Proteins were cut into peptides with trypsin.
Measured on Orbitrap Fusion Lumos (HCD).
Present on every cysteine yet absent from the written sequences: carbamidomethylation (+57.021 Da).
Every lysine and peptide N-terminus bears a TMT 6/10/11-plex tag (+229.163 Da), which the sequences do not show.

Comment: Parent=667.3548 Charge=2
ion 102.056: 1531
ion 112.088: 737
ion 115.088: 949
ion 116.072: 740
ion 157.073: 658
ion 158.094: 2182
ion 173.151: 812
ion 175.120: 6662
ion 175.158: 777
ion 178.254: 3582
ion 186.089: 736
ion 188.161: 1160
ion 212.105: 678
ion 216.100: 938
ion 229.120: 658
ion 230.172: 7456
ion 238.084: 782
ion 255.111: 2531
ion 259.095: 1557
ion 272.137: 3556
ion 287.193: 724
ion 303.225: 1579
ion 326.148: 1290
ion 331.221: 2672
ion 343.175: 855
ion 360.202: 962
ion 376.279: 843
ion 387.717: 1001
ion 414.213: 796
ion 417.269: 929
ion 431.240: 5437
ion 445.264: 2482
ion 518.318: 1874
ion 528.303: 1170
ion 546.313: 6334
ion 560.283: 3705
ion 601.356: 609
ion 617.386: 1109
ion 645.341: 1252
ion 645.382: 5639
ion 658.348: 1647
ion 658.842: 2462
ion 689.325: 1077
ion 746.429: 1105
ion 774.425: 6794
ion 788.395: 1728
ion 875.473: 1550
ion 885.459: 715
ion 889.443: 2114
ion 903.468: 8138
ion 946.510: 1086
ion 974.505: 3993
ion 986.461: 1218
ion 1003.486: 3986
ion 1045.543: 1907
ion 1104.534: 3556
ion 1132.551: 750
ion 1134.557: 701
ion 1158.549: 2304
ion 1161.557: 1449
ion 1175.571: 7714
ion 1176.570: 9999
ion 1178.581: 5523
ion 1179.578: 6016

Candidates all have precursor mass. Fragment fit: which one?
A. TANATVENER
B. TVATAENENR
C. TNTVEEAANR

Selected: C, TNTVEEAANR. The b and y ion matches total 3 for A, 4 for B and 16 for C.

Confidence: confident, 99%
Peak annotations:
175.120	y1
360.202	y3
431.240	y4
560.283	y5
689.325	y6
788.395	y7
889.443	y8
1003.486	y9
331.221	b1
445.264	b2
546.313	b3
645.382	b4
774.425	b5
903.468	b6
974.505	b7
1045.543	b8
158.094	y1-NH3
272.137	y2-NH3
343.175	y3-NH3
414.213	y4-NH3
986.461	y9-NH3
528.303	b3-H2O
885.459	b6-H2O
303.225	a1
417.269	a2
518.318	a3
617.386	a4
746.429	a5
875.473	a6
946.510	a7
658.348	precursor-H2O^2
658.842	precursor-NH3^2
186.089	AN internal
216.100	NT internal
229.120	VE internal
259.095	EE internal
102.056	imm. E
112.088	imm. R-NH3
230.172	whole tag